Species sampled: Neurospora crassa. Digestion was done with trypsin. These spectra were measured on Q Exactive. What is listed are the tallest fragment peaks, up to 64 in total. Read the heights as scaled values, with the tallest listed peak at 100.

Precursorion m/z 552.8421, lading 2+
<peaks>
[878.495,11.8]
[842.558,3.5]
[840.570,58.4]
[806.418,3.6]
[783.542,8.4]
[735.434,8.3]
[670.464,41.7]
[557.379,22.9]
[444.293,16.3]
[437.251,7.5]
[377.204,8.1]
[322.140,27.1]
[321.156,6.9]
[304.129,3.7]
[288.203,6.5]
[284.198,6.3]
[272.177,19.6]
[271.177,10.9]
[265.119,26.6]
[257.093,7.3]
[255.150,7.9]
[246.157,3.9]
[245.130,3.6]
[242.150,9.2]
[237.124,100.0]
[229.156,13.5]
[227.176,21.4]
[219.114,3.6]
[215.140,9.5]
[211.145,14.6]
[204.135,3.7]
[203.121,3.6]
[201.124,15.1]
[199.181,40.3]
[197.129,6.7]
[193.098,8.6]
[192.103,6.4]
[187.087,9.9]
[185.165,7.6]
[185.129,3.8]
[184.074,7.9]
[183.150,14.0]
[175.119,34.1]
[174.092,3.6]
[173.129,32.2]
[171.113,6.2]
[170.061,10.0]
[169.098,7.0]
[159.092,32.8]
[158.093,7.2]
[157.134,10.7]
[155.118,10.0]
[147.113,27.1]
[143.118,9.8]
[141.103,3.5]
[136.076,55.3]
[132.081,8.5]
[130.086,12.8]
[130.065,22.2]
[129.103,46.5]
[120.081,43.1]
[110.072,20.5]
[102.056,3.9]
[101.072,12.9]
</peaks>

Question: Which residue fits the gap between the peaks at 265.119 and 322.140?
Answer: The difference is 57.021, which corresponds to glycine (G), residue mass 57.021.

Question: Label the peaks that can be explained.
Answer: 175.12 (y(1)), 288.20 (y(2)), 444.29 (y(4)), 557.38 (y(5)), 670.46 (y(6)), 783.54 (y(7)), 840.57 (y(8)), 265.12 (b(2)), 322.14 (b(3)), 158.09 (y(1)-NH3), 271.18 (y(2)-NH3), 304.13 (b(3)-H2O), 237.12 (a(2)), 143.12 (internal-GI-CO), 171.11 (internal-GI), 199.18 (internal-II-CO), 227.18 (internal-II), 284.20 (internal-GII), 136.08 (immonium Y)

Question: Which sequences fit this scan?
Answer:
* TYGIIIGVLR 99%

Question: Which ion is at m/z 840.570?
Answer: m/z 840.570, ion y(8), the last 8 residues (GIIIGVLR), charge 1+.

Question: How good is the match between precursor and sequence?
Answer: Calculation gives m/z 552.8424, hence an error of -0.6 ppm.

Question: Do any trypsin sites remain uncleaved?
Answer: No missed cleavages.

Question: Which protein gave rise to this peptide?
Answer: Protein phosphatase PP2A regulatory subunit A (NCU00488, A7UVV2), residues 542 to 551.